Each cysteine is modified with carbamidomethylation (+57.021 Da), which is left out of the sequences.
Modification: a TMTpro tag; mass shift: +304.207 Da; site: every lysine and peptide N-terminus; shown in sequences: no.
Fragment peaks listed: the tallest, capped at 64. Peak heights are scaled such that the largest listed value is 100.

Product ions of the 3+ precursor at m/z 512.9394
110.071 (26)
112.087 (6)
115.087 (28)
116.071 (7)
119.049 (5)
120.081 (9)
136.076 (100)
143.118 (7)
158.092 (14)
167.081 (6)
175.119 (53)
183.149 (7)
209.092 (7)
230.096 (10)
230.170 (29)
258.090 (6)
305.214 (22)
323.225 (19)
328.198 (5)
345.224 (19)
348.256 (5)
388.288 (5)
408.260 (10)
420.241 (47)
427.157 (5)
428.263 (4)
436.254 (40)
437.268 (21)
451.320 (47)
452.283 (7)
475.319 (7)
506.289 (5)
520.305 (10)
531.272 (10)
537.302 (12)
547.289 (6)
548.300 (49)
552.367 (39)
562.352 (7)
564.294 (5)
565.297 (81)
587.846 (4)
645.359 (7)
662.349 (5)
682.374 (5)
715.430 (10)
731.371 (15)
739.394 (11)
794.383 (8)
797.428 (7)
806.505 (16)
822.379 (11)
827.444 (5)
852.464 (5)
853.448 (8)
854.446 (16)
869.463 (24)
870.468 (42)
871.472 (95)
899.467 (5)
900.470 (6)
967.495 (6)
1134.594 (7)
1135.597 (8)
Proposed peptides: {"MEPCYTK": "98%"}
Modified residues: only the fixed ones | Molecular formula: C55[13C]14H111N11[15N]4O19S2 | Calculated mass: 1535.7973 Da | Precursor mass error: -0.6 ppm | Share of listed intensity explained: 35% | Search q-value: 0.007 | Measured neutral mass: 1535.796 Da
Labelled peaks:
imm Y: 136.076
cleaved tag: 305.214
a1: 408.260
b1: 436.254
y1: 451.320
a2: 537.302
b2-H2O: 547.289
y2: 552.367
b2: 565.297
b3: 662.349
y3: 715.430
a4: 794.383
b4: 822.379

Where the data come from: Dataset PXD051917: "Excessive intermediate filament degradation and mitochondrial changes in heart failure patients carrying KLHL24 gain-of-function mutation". Biological source: Homo sapiens. Cleaved with trypsin. Spectra were recorded on Orbitrap Exploris 480 using HCD fragmentation.